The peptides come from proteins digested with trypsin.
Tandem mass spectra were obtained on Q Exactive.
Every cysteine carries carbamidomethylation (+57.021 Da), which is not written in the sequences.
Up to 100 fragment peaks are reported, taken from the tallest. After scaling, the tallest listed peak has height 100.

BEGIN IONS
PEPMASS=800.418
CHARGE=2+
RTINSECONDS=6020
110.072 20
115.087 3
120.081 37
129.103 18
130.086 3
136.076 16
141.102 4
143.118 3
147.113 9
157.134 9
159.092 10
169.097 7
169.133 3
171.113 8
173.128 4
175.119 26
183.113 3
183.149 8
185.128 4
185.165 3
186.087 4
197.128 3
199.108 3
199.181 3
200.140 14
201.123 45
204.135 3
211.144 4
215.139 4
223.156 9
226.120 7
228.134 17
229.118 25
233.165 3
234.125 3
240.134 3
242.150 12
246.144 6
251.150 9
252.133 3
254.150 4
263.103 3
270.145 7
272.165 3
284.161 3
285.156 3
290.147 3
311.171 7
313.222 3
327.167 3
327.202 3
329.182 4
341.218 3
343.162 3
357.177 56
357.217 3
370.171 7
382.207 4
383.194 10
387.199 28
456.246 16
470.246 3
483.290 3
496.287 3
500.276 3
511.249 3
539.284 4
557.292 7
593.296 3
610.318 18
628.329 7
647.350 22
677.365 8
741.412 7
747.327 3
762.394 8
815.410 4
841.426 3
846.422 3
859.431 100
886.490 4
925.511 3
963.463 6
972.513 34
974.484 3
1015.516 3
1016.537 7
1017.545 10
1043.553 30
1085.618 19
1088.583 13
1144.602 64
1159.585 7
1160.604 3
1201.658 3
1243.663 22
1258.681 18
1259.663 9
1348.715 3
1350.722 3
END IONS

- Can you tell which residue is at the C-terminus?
  That is arginine (R).

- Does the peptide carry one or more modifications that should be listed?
  No, none to report.

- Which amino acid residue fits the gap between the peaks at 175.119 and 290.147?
  The gap comes to 115.028. The residue that fits is aspartate (D), residue mass 115.027.

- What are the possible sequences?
  DIQVTALPDFLPDR (0.90)

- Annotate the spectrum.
  859.431 [y7], 1144.602 [y10], 357.177 [b3], 201.123 [a2], 120.081 [immonium F], 972.513 [y8], 1043.553 [y9], 387.199 [y3], 175.119 [y1], 229.118 [b2], 1243.663 [y11], 647.350 [y5], 610.318 [b6-H2O], 228.134 [int QV], 456.246 [b4], 200.140 [int QV-CO], 242.150 [int IQ], 157.134 [int AL-CO], 183.149 [int LP-CO], 677.365 [y12-H2O^2], 370.171 [y3-NH3], 741.412 [b7], 628.329 [b6], 557.292 [b5], 185.128 [int AL], 211.144 [int LP], 329.182 [a3], 539.284 [b5-H2O], 341.218 [int IQV], 841.426 [y7-H2O], 290.147 [y2], 263.103 [int DF]

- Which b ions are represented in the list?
  b2, b3, b4, b5, b6 and b7.